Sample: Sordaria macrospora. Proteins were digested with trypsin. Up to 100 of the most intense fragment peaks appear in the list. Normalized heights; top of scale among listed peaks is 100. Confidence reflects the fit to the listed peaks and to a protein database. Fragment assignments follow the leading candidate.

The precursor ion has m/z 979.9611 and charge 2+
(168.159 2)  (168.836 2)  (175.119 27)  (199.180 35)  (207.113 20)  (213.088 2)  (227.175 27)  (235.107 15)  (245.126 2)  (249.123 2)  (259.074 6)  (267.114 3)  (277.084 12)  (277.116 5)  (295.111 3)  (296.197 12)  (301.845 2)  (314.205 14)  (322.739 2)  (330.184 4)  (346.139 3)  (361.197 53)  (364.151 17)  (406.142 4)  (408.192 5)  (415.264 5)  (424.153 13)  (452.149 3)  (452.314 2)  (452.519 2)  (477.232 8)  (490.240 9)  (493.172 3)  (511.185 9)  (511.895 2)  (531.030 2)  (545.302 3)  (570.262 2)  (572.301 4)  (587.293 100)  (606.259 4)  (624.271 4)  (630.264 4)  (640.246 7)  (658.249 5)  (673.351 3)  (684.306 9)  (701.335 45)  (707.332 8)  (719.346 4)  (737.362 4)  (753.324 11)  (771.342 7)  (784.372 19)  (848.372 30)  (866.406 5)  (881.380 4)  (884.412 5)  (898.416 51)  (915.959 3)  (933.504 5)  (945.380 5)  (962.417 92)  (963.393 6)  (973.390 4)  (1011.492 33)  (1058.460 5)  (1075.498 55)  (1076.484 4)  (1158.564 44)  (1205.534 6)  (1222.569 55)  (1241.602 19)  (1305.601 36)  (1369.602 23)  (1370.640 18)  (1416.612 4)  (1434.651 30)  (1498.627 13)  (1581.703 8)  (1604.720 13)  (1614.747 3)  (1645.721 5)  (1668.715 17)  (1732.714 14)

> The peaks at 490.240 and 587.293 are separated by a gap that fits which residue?
The separation is 97.053, consistent with proline (P) at residue mass 97.053.

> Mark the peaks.
ion	m/z
y1 +R	175.119
y2 +W	361.197
y3 +E	490.240
y4 +P	587.293
y5 +N	701.335
y6 +M(ox)	848.372
y7 +N	962.417
y8 +L	1075.498
y9 +F	1222.569
y10 +M(ox)	1369.602
y11 +E	1498.627
y12 +F	1645.721
b2 +LL	227.175
b3 +S	314.205
b6 +FEM(ox)	737.362
b7 +F	884.412
y4-NH3	570.262
y5-NH3	684.306
y6-CH4SO	784.372
y7-CH4SO	898.416
y7-NH3	945.380
y8-NH3	1058.460
y9-CH4SO	1158.564
y9-NH3	1205.534
y10-CH4SO	1305.601
y11-CH4SO	1434.651
b3-H2O	296.197
b5-H2O	572.301
b6-CH4SO	673.351
b6-H2O	719.346
b7-H2O	866.406
b8-CH4SO	933.504
b13-NH3	1581.703
a2	199.180
internal SF-CO	207.113
internal SF	235.107
internal FE-CO	249.123
internal EM(ox)-H2O	259.074
internal M(ox)F-CO	267.114
internal EM(ox)	277.084
internal FE	277.116
internal M(ox)F	295.111
internal SFE-H2O	346.139
internal SFE	364.151
internal FEM(ox)-H2O	406.142
internal M(ox)FL	408.192
internal FEM(ox)	424.153
internal LSFE	477.232
internal SFEM(ox)	511.185

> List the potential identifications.
LLSFEM(ox)FLNM(ox)NPEWR - 0.99

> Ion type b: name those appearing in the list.
b2, b3, b6 and b7.

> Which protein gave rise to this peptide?
Uncharacterized protein (SMACR_01474, A0A8S8ZUC3), residues 437 to 451.

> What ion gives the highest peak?
m/z 587.293 is assigned as y4, that is, the last 4 residues (PEWR), charge 1+.

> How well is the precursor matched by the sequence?
The theoretical m/z is 979.9606, which gives an error of +0.5 ppm.